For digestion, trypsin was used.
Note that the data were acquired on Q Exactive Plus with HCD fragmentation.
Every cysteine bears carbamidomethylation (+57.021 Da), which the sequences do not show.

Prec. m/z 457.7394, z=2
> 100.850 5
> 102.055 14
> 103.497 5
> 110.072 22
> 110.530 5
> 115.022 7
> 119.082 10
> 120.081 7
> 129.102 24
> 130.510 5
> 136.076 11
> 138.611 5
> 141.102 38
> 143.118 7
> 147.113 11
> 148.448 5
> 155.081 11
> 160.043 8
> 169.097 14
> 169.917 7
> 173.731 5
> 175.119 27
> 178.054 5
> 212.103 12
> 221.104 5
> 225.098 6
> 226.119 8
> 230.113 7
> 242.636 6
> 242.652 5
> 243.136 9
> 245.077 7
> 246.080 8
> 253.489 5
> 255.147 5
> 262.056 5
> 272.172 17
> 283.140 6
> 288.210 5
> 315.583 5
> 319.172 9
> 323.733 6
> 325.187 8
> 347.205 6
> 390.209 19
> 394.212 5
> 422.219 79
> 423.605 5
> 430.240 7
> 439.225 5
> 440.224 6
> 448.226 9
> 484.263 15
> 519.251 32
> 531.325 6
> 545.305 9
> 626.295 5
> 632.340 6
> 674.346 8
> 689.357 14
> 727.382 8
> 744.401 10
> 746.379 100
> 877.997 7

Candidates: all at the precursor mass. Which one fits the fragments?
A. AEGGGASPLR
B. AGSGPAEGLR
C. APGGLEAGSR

APGGLEAGSR (C). Matched b and y ion counts: 2 for A, 3 for B and 11 for C.

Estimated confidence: confident
Peak identities: 175.119 (y(1)), 319.172 (y(3)), 390.209 (y(4)), 519.251 (y(5)), 632.340 (y(6)), 689.357 (y(7)), 746.379 (y(8)), 422.219 (y(9)^2+), 169.097 (b(2)), 226.119 (b(3)), 283.140 (b(4)), 141.102 (a(2)), 255.147 (a(4)), 155.081 (int(PG)), 212.103 (int(PGG)), 243.136 (int(LE)), 325.187 (int(PGGL)), 102.055 (Imm-E)